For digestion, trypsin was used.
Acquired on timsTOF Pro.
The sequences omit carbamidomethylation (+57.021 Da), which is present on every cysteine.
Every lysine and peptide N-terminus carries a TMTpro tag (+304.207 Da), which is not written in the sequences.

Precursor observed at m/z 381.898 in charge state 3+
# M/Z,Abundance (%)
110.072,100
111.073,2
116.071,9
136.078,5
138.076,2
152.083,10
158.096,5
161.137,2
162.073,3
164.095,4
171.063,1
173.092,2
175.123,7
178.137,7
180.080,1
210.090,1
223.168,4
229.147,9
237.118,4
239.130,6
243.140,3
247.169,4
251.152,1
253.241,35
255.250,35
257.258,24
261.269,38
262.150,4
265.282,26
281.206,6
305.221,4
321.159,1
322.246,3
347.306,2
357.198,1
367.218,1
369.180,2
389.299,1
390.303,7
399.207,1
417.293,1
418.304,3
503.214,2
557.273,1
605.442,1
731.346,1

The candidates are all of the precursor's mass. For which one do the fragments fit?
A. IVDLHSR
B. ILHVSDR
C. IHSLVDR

Candidate A. b and y ions matched to peaks: 3 for A, 1 for B and 1 for C.

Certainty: good
Annotation:
| m/z | ion |
|---|---|
| 110.072 | immonium H |
| 262.150 | y2 |
| 390.303 | a1 |
| 399.207 | y3 |
| 418.304 | b1 |